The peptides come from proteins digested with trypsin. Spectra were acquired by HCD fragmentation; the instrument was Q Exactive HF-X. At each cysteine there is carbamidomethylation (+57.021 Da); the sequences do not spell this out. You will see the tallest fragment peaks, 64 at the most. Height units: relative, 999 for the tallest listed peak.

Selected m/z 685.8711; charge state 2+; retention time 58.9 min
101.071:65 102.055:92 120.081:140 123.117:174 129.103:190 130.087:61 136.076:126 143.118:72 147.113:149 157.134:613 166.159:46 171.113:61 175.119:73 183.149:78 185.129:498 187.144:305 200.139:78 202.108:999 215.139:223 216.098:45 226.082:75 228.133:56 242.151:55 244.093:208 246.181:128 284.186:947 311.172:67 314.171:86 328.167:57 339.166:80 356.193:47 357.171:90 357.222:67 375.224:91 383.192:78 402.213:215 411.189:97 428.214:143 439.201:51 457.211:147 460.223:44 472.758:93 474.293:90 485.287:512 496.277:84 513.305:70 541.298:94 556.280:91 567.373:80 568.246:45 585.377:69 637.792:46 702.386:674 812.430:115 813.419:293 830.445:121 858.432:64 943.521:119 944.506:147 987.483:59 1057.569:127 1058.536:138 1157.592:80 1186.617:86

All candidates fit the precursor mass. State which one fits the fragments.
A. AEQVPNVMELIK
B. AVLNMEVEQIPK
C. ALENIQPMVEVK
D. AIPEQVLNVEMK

Choose C, ALENIQPMVEVK. How many b and y ions does each candidate match? 3 for A, 2 for B, 13 for C and 3 for D.

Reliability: 99%
Ions assigned:
147.113	y1+
246.181	y2+
375.224	y3+
474.293	y4+
702.386	y6+
830.445	y7+
943.521	y8+
1057.569	y9+
1186.617	y10+
185.129	b2+
314.171	b3+
428.214	b4+
541.298	b5+
129.103	y1-H2O+
130.087	y1-NH3+
812.430	y7-H2O+
813.419	y7-NH3+
411.189	b4-NH3+
157.134	a2+
513.305	a5+
328.167	internal PMV
356.193	internal NIQ
457.211	internal PMVE
556.280	internal PMVEV
101.071	imm. Q
102.055	imm. E